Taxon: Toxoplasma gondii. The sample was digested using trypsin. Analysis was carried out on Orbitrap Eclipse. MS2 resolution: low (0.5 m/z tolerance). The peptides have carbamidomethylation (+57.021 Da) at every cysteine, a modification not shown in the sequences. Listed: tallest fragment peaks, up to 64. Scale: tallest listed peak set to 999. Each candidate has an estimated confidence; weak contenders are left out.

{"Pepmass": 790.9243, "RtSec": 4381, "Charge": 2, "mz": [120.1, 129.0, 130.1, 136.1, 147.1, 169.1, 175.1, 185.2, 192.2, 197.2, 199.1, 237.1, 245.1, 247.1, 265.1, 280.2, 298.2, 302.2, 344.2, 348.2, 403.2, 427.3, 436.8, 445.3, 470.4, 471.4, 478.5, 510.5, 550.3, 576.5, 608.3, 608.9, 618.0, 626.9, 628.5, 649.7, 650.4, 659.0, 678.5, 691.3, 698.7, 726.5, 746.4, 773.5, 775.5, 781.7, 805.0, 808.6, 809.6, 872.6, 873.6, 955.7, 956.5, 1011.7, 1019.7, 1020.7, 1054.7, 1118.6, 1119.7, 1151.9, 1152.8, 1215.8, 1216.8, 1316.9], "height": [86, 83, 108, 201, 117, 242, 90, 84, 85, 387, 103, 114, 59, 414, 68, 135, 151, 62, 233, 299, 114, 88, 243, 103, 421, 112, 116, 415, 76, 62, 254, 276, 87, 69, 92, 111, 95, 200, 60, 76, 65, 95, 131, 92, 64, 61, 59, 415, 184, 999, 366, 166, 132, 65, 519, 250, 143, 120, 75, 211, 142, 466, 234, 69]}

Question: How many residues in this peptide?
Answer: Residue count: 14.

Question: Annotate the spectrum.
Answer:
y1: 147.1
y4: 470.4
y6: 628.5
y7: 775.5
y8: 872.6
y8^2: 436.8
y9: 1019.7
y9^2: 510.5
y10: 1118.6
y11: 1215.8
y11^2: 608.3
y12: 1316.9
y12^2: 659.0
b2: 265.1
y1-H2O: 129.0
y1-NH3: 130.1
b2-H2O: 247.1
b3-H2O: 348.2
b4-H2O: 445.3
b6-H2O: 691.3
a2: 237.1
imm. F: 120.1
y4+i: 471.4
y8+i: 873.6
y9+i: 1020.7
y10+i: 1119.7
y11+i: 1216.8

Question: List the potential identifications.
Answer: YTTPVFPM[Oxidation]SAPLIK (0.99)

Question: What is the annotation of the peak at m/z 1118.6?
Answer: At m/z 1118.6 the ion is y10, which denotes the last 10 residues (VFPMSAPLIK), charge 1+.

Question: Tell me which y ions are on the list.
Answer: y1, y4, y6, y7, y8, y9, y10, y11 and y12.

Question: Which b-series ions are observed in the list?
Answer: b2.